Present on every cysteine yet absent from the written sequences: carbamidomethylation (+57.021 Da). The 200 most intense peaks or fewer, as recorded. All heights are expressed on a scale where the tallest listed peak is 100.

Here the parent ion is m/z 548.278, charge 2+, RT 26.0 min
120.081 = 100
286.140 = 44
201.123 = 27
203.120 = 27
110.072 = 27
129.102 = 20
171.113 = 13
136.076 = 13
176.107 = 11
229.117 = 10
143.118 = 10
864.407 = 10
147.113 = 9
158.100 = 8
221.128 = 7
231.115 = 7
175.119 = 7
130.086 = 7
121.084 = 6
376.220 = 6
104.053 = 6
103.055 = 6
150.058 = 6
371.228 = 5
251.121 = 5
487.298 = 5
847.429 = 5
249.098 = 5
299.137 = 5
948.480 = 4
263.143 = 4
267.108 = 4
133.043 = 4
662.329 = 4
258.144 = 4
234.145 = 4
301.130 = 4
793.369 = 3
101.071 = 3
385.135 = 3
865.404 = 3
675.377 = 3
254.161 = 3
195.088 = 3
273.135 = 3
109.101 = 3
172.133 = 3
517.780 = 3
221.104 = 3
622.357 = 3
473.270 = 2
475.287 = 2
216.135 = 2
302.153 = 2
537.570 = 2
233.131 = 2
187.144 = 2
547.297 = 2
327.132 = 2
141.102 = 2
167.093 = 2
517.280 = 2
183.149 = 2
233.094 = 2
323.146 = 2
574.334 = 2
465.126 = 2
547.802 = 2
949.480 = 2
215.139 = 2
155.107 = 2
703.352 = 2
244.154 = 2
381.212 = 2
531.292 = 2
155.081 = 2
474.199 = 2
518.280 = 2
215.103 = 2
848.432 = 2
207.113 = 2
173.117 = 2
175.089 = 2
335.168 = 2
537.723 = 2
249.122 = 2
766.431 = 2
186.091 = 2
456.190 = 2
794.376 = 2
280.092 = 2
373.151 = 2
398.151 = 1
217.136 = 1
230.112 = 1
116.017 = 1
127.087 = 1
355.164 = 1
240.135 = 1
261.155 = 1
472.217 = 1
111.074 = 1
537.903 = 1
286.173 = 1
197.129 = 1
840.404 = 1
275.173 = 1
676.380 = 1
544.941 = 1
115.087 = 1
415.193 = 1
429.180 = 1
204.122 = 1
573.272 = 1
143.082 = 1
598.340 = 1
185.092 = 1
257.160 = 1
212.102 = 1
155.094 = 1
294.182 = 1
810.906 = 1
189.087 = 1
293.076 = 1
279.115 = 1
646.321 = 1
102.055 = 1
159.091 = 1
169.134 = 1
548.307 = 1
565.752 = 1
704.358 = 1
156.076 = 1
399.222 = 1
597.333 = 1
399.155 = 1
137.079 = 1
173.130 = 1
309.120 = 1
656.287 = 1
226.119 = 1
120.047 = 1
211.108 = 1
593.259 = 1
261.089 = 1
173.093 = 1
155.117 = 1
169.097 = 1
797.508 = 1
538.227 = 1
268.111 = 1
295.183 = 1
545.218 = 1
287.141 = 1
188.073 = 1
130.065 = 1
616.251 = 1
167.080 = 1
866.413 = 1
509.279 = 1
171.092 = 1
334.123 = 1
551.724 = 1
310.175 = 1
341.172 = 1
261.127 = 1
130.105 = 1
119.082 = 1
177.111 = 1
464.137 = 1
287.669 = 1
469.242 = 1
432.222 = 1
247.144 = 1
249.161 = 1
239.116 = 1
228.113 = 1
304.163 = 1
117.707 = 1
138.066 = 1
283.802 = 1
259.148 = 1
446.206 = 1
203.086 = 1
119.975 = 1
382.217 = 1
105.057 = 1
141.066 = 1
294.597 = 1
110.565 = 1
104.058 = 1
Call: FTN[Ammonia-loss]GAFVTQK [medium, 70%]
Ion assignments: 101.071 is imm Q; 120.081 is imm F; 121.084 is imm F M+1; 129.102 is y1-H2O; 130.086 is y1-NH3; 130.105 is y1-H2O M+1; 147.113 is y1; 221.128 is a2; 231.115 is b2-H2O; 249.122 is b2; 257.160 is y2-H2O; 258.144 is y2-NH3; 259.148 is y2-NH3 M+1; 275.173 is y2; 327.132 is int. TN[Ammonia-loss]GA; 373.151 is int. N[Ammonia-loss]GAF; 376.220 is y3; 446.206 is a5; 456.190 is b5-H2O; 474.199 is b5; 475.287 is y4; 622.357 is y5; 675.377 is y6-H2O; 676.380 is y6-H2O M+1; 847.429 is y8; 848.432 is y8 M+1; 948.480 is y9; 949.480 is y9 M+1

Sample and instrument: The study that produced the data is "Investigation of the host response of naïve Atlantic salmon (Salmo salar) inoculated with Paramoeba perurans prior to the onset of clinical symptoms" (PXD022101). Material from Salmo salar was analysed. The sample: material: blood serum. For digestion, trypsin was used. Fragmentation was carried out by HCD, with Q Exactive as the instrument.